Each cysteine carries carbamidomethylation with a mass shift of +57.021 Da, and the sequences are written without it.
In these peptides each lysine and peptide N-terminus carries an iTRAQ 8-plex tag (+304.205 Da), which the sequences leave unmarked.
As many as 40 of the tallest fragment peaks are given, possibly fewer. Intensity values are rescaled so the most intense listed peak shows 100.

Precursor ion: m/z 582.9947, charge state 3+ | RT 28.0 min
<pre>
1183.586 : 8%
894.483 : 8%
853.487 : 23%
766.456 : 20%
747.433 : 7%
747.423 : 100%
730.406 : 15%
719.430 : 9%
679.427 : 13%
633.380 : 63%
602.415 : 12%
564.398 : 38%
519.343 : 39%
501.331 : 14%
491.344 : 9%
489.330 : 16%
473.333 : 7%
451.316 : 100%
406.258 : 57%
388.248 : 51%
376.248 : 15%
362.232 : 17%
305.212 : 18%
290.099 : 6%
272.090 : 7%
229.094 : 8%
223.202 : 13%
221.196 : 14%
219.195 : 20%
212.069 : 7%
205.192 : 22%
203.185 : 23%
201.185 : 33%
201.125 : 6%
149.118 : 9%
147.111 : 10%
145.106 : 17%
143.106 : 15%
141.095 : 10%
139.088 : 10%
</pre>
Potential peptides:
  TINNFSSDIK (0.99)
Monoisotopic mass: 1745.9773 Da | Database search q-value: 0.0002 | Measured neutral mass: 1745.962 Da | Stretches of unproven order: none
Peak labels:
int(SSD)	290.099
intact tag	305.212
b1	406.258
y1	451.316
a2	491.344
b2-18	501.331
b2	519.343
y2	564.398
b3	633.380
y3	679.427
a4	719.430
b4-17	730.406
b4	747.433
y4	766.456
y5	853.487
b5	894.483
b8	1183.586

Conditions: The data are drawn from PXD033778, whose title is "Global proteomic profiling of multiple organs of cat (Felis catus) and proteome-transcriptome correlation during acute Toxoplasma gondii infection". Sample: Felis catus. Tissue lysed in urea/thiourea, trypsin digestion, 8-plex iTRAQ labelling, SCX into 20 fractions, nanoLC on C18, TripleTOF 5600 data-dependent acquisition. Sample details: time: 7 days post-infection. Proteolytic enzyme: trypsin. Instrument = TripleTOF 5600.